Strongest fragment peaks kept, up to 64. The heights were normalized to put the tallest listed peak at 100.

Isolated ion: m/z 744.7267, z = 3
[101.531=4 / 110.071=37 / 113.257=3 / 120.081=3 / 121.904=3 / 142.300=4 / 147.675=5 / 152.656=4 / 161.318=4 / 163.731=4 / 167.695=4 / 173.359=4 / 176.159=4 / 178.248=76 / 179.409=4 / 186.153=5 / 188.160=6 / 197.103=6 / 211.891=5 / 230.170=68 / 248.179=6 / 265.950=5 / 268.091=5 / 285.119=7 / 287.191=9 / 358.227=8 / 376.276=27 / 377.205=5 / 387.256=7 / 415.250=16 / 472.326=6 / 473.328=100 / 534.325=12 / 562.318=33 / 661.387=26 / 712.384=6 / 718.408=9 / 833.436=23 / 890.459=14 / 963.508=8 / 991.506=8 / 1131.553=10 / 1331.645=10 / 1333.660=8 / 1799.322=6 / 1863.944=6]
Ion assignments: y1 +K(tmt) 376.276, y2 +P 473.328, b1 +(tmt)-G 287.191, b2 +Q 415.250, b3 +F 562.318, b4 +V 661.387, b5 +G 718.408, b6 +D 833.436, b7 +G 890.459, b8 +T 991.506, a2 387.256, a3 534.325, a8 963.508, immonium H 110.071, immonium F 120.081, whole tag 230.170
Peptide: (tmt)-GQFVGDGTSNTIESHPK(tmt)
Certainty: almost certain
Modified residues: a TMT 6/10/11-plex tag on the N-terminus and a TMT 6/10/11-plex tag on K17; Formula: C91[13C]8H156N24[15N]2O32; Precursor mass error: -0.2 ppm; Matched intensity: 63%; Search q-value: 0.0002

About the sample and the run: Taxonomy: Homo sapiens. Sample conditions: material: secretome (cell culture supernatant). The enzyme used for digestion was trypsin. Instrument = Q Exactive.